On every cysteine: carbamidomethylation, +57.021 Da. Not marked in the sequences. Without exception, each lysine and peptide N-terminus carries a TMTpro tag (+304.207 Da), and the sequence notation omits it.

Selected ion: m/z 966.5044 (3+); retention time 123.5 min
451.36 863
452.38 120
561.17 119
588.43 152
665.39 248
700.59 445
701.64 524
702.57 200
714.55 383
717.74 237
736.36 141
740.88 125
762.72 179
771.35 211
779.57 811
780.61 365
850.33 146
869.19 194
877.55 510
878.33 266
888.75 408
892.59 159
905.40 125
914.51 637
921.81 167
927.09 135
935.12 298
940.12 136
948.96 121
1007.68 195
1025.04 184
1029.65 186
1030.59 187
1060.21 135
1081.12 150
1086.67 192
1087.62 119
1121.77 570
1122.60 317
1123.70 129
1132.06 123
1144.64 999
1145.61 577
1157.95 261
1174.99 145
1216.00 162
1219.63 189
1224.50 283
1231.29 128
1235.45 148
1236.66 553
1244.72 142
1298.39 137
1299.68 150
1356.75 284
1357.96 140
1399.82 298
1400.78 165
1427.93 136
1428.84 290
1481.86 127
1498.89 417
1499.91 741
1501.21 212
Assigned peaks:
451.36	y1
665.39	y3
779.57	y4
892.59	y5
1007.68	y6
1121.77	y7
1399.82	y9
700.59	y9^2
736.36	y10^2
771.35	y11^2
877.55	y13^2
935.12	y14^2
588.43	b3
701.64	b4
914.51	b6
1029.65	b7
1144.64	b8
1356.75	b10
1427.93	b11
714.55	b11^2
1498.89	b12
888.75	b14^2
1060.21	b17^2
1174.99	b19^2
1224.50	b20^2
452.38	y1 iso1
702.57	b4 iso1
780.61	y4 iso1
1122.60	y7 iso1
1145.61	b8 iso1
1400.78	y9 iso1
ID: VIAINVDDPDAAN(deam)YNDINDVK [60%]; VIAINVDDPDAANYN(deam)DINDVK [30%]
Localization is not certain.
From protein: Inorganic pyrophosphatase (PPA1, Q15181) | Protein positions: 156-176 | Protein's organism: Homo sapiens

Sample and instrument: Sample origin: Homo sapiens. Sample conditions: strain: HEK293T; material: cell lysate, soluble fraction after heating; treatment: thermal gradient 42-62 °C (PISA); fraction: 2. Peptides were generated by digestion with trypsin. The mass spectrometer used was Orbitrap Eclipse, with CID as the fragmentation method. Expect fragment mass errors of up to 0.5 m/z.